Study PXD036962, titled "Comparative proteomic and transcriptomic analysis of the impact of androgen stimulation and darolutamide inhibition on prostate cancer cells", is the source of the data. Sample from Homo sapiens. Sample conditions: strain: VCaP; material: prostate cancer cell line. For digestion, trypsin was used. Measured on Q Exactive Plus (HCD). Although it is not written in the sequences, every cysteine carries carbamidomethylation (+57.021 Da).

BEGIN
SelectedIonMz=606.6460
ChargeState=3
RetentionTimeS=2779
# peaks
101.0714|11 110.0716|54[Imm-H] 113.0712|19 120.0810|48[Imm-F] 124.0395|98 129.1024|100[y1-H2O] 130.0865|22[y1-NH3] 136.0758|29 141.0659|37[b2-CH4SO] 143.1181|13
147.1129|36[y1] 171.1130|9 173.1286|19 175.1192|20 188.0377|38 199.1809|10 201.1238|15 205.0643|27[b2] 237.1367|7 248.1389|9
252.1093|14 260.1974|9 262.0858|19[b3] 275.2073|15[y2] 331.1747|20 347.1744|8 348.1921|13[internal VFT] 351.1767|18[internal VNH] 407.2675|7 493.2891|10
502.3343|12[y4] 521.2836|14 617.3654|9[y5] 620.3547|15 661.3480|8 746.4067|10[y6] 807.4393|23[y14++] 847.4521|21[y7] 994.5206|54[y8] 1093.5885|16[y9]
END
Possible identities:
- GM[Oxidation]GLVNHVFTEDNLKK | confident
Modified residues: oxidation on M2
Monoisotopic mass: 1816.9142 Da
Precursor error: +1.1 ppm
Observed mass: 1816.916 Da
Stretches of unproven order: G1-M2, L4-H7, N13-L14